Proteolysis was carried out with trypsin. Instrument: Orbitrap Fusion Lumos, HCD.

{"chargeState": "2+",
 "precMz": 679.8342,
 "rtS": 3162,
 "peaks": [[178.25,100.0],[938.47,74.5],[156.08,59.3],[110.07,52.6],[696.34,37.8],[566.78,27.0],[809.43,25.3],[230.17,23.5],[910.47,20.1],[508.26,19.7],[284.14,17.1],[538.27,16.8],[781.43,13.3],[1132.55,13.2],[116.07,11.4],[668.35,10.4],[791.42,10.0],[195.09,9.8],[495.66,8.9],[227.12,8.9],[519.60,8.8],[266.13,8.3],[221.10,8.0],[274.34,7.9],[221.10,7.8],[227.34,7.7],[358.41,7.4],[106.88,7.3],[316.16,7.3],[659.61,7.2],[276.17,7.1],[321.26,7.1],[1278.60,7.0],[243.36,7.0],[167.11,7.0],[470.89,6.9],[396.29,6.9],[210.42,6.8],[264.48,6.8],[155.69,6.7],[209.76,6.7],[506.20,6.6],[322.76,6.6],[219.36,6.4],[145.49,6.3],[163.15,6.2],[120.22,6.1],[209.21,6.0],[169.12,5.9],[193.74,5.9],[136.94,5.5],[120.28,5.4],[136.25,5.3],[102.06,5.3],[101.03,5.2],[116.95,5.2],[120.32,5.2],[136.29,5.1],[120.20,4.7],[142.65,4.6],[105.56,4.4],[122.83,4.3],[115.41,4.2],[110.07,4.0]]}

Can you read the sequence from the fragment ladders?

Neutral mass 1357.654 Da (precursor m/z 679.8342, 2+).

y fragments, read from the C-terminus, starting with one water and one proton (19.018):
y1 156.08: +137.06 = H
y2 227.12: +71.04 = A
y3 284.14: +57.02 = G
Interval from the last y ion to the full peptide (MH+): 1074.52 = an unread stretch

Here is the b series, read from the N-terminus and starting from a proton (1.007):
b2 508.26: +507.25 = a gap (could be D + Y, or F + M, or M + M(+15.99), after taking off the terminal +229.16, in either order)
b4 696.34: +188.08 = a gap (could be G + M, or S + T, in either order)
b5 809.43: +113.09 = L/I
b6 938.47: +129.04 = E
b8 1132.55: +194.08 = a gap (could be G + H, in either order)
(MH+ - H2O) less the final b ion: 208.10 = a gap (could be A + H, in either order)

Between the cleavages of b 938.47 and y 284.14, by the precursor mass: 137.06 = H

These steps get as far as <gap 507.25><gap 188.08>LEHGAH, leaving the gaps open. Each L may be isoleucine.

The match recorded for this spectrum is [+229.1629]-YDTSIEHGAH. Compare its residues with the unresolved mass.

[+229.1629]-YD weighs 507.253, for the gap of 507.25.
TS weighs 188.080, for the gap of 188.08.
The whole peptide comes to 1357.647 Da, against 1357.654 measured.

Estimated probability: 99%
Matched peaks:
b(6)	938.47
y(1)	156.08
imm(H)	110.07
b(4)	696.34
b(8) 2+	566.78
b(5)	809.43
tag ion	230.17
a(6)	910.47
b(2)	508.26
y(3)	284.14
b(7) 2+	538.27
a(5)	781.43
b(8)	1132.55
a(4)	668.35
b(5)-H2O	791.42
int HG	195.09
y(2)	227.12
y(3)-H2O	266.13
imm(E)	102.06